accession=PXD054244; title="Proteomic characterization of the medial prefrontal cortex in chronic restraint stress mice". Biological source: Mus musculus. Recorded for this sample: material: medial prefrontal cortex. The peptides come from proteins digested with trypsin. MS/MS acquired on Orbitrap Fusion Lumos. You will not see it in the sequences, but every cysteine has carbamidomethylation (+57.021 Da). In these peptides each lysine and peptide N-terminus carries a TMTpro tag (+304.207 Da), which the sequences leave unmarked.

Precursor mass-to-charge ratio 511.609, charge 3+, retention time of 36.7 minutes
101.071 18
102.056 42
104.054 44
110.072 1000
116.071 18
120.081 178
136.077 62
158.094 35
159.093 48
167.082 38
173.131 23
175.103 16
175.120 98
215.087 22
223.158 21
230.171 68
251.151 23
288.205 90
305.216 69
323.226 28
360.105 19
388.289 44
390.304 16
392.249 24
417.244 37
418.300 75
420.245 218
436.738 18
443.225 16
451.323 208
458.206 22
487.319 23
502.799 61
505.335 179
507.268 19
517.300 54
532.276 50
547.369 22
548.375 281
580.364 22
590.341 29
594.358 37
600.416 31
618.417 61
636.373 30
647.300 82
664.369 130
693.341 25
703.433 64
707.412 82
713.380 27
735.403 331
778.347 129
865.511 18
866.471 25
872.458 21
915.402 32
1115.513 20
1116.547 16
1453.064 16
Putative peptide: LSIHMDDELR (99%)
Species: Mus musculus
Precursor neutral mass: 1531.805 Da
Stretches of unproven order: none
Peak labels:
101.071 18 = ?
102.056 42 = imm(E)
104.054 44 = imm(M)
110.072 1000 = imm(H)
116.071 18 = ?
120.081 178 = ?
136.077 62 = ?
158.094 35 = y1-NH3
159.093 48 = ?
167.082 38 = ?
173.131 23 = ?
175.103 16 = ?
175.120 98 = y1
215.087 22 = ?
223.158 21 = IH-CO internal
230.171 68 = ?
251.151 23 = IH internal
288.205 90 = y2
305.216 69 = whole tag
323.226 28 = ?
360.105 19 = DDE internal
388.289 44 = ?
390.304 16 = a1
392.249 24 = ?
417.244 37 = y3
418.300 75 = b1
420.245 218 = ?
436.738 18 = ?
443.225 16 = ?
451.323 208 = ?
458.206 22 = y7++
487.319 23 = b2-H2O
502.799 61 = ?
505.335 179 = b2
507.268 19 = ?
517.300 54 = ?
532.276 50 = y4
547.369 22 = ?
548.375 281 = ?
580.364 22 = ?
590.341 29 = ?
594.358 37 = ?
600.416 31 = b3-H2O
618.417 61 = b3
636.373 30 = ?
647.300 82 = y5
664.369 130 = ?
693.341 25 = ?
703.433 64 = ?
707.412 82 = ?
713.380 27 = ?
735.403 331 = ?
778.347 129 = y6
865.511 18 = ?
866.471 25 = ?
872.458 21 = ?
915.402 32 = y7
1115.513 20 = y9
1116.547 16 = ?
1453.064 16 = ?